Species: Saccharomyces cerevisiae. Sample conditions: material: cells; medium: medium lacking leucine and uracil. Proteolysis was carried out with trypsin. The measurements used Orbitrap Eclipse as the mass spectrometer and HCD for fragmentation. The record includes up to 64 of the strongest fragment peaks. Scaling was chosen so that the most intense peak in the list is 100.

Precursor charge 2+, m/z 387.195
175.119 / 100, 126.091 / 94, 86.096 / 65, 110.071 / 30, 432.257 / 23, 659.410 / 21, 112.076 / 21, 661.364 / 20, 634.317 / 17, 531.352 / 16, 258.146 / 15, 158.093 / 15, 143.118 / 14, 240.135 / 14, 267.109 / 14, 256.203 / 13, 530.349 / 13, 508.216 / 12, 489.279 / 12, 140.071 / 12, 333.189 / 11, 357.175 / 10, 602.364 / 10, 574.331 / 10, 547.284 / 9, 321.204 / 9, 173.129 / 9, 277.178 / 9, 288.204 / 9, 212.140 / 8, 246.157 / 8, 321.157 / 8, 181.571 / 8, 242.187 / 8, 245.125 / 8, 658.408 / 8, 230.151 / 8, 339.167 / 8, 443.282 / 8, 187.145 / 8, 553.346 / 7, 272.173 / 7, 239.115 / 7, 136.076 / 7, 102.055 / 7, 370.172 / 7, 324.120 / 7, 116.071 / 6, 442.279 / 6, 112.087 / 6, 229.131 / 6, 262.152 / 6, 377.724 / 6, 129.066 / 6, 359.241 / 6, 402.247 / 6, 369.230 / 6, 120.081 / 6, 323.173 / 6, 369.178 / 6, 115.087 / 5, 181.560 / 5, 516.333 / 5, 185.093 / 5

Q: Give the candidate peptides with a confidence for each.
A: (ac)-PSDVASR
P(correct): 99%
Not ruled out: -

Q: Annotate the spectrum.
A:
a1	112.076
R-NH3 immonium	112.087
b1	140.071
y1-NH3	158.093
y1	175.119
int(VAS-H2O)	240.135
y2-NH3	245.125
int(VAS)	258.146
y2	262.152
b3-H2O	324.120
y3	333.189
y4	432.257
y5	547.284
y6	634.317

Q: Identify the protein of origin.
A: Peptidyl-prolyl cis-trans isomerase ESS1 (ESS1, P22696), residues 2 to 8.

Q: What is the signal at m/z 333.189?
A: Assignment for m/z 333.189: y3, i.e. the last 3 residues (ASR), charge 1+.

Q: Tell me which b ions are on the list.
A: b1.

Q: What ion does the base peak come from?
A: m/z 175.119, ion y1, the last residue (R), charge 1+.